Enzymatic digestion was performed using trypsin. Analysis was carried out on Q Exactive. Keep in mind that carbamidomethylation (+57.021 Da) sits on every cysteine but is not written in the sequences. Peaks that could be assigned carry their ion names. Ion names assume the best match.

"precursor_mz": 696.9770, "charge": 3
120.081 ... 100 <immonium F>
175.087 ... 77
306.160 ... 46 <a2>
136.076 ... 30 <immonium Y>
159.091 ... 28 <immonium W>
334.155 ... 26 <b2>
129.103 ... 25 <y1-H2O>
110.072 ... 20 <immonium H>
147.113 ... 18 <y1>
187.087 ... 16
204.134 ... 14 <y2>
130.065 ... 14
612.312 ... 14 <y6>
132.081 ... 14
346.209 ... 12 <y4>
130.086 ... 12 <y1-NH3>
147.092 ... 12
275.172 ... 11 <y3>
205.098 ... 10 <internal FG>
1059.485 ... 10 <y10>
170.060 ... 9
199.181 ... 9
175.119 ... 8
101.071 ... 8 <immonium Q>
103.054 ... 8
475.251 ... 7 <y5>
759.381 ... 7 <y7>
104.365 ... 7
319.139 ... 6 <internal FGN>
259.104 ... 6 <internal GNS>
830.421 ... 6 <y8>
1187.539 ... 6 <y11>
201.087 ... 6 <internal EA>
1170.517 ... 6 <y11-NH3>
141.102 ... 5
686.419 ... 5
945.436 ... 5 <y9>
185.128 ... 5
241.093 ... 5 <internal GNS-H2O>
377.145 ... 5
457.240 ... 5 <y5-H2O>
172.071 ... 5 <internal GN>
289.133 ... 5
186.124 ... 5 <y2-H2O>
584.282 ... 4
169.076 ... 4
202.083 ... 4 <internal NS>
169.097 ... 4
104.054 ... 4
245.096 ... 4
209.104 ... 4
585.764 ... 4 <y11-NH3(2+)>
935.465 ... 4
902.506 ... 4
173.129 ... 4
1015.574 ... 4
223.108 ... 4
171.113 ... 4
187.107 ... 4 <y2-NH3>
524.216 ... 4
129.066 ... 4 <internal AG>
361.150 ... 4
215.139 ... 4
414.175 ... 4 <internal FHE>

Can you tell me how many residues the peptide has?
The peptide has 18 residues.

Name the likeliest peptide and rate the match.
FWFGNSYQNDAFHEAAGK
Est. probability: 99%

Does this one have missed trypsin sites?
Missed sites: 0.

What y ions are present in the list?
y1, y2, y3, y4, y5, y6, y7, y8, y9, y10 and y11.

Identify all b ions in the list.
b2.

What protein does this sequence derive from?
Receptor family ligand-binding protein (L490_4244, A0ABR4RI99), residues 133 to 150.